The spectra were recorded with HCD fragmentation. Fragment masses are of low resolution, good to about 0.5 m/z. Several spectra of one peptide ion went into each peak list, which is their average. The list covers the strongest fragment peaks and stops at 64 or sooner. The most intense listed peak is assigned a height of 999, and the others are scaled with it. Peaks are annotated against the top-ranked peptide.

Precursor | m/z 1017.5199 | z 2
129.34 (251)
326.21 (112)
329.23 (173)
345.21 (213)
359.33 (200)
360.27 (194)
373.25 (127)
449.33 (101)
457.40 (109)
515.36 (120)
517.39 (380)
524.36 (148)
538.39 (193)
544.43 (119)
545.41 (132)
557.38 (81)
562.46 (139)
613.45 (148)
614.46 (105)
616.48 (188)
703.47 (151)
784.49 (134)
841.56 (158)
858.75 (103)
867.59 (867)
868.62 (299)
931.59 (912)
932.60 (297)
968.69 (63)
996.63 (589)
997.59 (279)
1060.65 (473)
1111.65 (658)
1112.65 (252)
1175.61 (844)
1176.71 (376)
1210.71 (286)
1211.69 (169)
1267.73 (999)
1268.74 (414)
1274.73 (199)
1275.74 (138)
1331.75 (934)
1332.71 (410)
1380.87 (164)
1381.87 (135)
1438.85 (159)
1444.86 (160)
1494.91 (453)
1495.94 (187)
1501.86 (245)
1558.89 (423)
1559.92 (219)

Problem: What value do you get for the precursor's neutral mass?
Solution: Applying (m/z − 1.00728) × 2 yields 2033.025 Da.

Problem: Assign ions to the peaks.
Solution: b4-H2O 345.21; y3 359.33; b6-H2O 515.36; y5 517.39; a7 562.46; y6 616.48; b8 703.47; b10-H2O 841.56; y9 931.59; y9 13C 932.60; y10 1060.65; y11 1175.61; y11 13C 1176.71; y12 1274.73; y12 13C 1275.74; y13 1331.75; y13 13C 1332.71; y14 1444.86; y15 1501.86; y16 1558.89; y16 13C 1559.92

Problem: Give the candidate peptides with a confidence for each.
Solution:
  AFSGLGGLGVDEPAM[Oxidation]VSALAR | near certain, 99%

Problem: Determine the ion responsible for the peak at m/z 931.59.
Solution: Ion: y9. m/z: 931.59. Corresponds to the last 9 residues (PAMVSALAR), charge 1+.

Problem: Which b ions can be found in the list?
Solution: b8.

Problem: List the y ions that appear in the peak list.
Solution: y3, y5, y6, y9, y10, y11, y12, y13, y14, y15 and y16.